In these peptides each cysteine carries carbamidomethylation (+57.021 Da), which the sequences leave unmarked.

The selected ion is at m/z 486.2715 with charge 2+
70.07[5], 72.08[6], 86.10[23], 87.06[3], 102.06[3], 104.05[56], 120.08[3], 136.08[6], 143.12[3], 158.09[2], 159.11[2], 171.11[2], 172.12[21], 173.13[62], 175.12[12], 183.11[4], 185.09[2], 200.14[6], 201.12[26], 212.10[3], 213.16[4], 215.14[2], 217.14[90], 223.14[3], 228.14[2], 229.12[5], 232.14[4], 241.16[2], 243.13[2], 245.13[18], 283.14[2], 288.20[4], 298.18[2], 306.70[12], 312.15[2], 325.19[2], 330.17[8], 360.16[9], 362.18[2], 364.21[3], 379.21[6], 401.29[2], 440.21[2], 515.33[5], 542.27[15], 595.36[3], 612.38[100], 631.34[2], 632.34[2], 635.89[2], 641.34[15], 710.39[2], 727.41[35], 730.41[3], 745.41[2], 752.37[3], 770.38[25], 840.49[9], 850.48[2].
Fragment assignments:
y_1 +R 175.12
y_2 +L 288.20
y_3 +I 401.29
y_4 +N 515.33
y_5 +P 612.38
y_5 2+ 306.70
y_6 +D 727.41
y_6 2+ 364.21
y_7 +L 840.49
b_2 +ML 245.13
b_3 +D 360.16
y_1-NH3 158.09
y_5-NH3 595.36
y_5-NH3 2+ 298.18
y_6-NH3 710.39
a_2 217.14
internal NI-CO 200.14
internal PN 212.10
internal NI 228.14
internal LD 229.12
internal PNI 325.19
internal LDPN 440.21
imm(P) 70.07
imm(L/I) 86.10
imm(N) 87.06
imm(M) 104.05
Possible identities:
1. MLDPNILR, probability 0.99
Formula: C42H74N12O12S | Theoretical neutral mass: 970.5270 Da | Explained intensity: 63% | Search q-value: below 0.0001 | Protein match: Serine--tRNA ligase (serS, Q7N6E7) | Protein positions: 1-8 | Observed mass: 970.528 Da | Order not shown by the fragments: none
Apparently also in the isolation window: SLEVYFGR, charge 2, m/z 485.75; its peaks: b_2 201.12, y_2 232.14, b_3 330.17, y_3 379.21, y_4 542.27, y_5 641.34, y_6 770.38

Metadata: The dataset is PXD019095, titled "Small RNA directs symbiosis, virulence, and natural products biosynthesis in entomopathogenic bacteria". The sample material stems from Photorhabdus laumondii. Cleavage enzyme: trypsin. The mass spectrometer was Q Exactive.